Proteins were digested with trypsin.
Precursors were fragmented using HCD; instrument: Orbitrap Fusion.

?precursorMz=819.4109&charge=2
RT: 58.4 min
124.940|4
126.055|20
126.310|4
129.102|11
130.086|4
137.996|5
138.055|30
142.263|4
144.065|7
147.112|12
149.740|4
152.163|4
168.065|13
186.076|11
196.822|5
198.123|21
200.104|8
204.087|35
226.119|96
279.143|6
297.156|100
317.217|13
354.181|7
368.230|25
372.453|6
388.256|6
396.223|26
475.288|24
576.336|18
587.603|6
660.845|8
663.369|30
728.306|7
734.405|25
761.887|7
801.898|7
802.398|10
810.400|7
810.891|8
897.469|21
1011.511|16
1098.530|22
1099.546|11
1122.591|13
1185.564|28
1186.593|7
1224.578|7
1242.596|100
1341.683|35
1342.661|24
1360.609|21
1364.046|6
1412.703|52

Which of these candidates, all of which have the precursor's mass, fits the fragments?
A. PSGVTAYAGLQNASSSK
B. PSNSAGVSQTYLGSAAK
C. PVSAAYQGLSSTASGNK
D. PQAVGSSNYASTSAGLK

Best fit: D
Counting the matched b and y ions gives 1 for A, 1 for B, 1 for C and 15 for D.

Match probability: 99%
Peak labels: 1242.596 = y13, 297.156 = b3, 226.119 = b2, 1412.703 = y15, 663.369 = y7, 1185.564 = y12, 396.223 = b4, 734.405 = y8, 368.230 = a4, 475.288 = y5, 198.123 = a2, 897.469 = y9, 1360.609 = b15-H2O, 576.336 = y6, 1011.511 = y10, 317.217 = y3, 147.112 = y1, 129.102 = y1-H2O, 810.891 = p-NH3²⁺, 200.104 = internal-QA, 1224.578 = y13-H2O, 810.400 = p-H2O²⁺, 388.256 = y4, 279.143 = b3-H2O, 130.086 = y1-NH3